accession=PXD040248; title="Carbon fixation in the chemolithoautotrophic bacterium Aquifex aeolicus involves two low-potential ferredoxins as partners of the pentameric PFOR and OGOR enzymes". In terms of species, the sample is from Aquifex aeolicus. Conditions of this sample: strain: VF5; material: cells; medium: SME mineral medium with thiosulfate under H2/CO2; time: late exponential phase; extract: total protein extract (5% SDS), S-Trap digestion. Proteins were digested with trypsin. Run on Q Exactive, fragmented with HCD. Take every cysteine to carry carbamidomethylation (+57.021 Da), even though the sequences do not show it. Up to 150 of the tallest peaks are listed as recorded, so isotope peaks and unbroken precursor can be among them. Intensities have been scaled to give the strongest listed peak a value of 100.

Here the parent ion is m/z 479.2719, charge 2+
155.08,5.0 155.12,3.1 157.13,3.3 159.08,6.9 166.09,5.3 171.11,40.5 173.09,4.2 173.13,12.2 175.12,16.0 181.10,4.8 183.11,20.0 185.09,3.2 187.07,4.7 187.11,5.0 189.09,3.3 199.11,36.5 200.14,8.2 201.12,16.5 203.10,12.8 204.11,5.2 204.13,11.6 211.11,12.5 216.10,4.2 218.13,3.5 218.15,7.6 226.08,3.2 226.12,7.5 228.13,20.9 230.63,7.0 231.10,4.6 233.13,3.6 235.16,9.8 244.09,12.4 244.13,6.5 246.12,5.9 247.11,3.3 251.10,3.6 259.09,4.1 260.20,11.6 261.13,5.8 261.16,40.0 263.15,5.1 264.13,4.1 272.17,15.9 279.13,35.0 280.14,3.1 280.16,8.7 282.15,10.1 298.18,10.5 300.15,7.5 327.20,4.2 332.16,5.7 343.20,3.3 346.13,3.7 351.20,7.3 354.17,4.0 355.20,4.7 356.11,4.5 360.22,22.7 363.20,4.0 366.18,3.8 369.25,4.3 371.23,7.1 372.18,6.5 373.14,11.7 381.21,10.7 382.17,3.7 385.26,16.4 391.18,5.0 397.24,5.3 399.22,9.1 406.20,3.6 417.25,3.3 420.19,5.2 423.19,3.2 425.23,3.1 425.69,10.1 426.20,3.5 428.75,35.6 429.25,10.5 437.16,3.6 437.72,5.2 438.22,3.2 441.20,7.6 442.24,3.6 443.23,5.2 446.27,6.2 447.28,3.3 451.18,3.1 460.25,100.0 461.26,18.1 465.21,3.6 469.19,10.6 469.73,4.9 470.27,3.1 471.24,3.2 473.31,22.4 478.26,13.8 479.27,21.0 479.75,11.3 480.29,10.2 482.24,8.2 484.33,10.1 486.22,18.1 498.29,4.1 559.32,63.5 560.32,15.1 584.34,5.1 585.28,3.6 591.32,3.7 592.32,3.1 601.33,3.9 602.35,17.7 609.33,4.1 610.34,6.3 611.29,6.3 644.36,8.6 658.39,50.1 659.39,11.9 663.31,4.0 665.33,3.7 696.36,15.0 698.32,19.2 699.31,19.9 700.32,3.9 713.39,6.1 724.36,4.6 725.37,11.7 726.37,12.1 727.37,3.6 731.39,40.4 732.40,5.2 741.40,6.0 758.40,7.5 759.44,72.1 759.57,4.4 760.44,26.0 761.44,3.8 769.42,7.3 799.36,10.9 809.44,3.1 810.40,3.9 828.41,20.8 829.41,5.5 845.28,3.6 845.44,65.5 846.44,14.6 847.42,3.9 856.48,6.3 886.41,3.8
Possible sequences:
#1 TPTVVPTSR	0.99
Modifications: none
Molecular formula: C41H72N12O14
Calculated mass: 956.5291 Da
Explained intensity: 38%
Bonds covered: 7 of 8
Protein match: N-acetyl-gamma-glutamyl-phosphate reductase (argC, O67724)
Position in protein: 232-240
Stretches of unproven order: T7-S8
What each peak is:
171.11,a2
175.12,y1
181.10,b2-H2O
199.11,b2
230.63,y4^2+
280.16,y5^2+
282.15,b3-H2O
298.18,int(PTV)
300.15,b3
363.20,y3
371.23,a4
381.21,b4-H2O
397.24,int(PTVV)
399.22,b4
428.75,y8^2+
429.25,y8^2+ M+1
442.24,y4-H2O
443.23,y4-NH3
460.25,y4
461.26,y4 M+1
470.27,precursor-H2O^2+
479.27,precursor^2+
498.29,b5
559.32,y5
560.32,y5 M+1
658.39,y6
659.39,y6 M+1
759.44,y7
760.44,y7 M+1
856.48,y8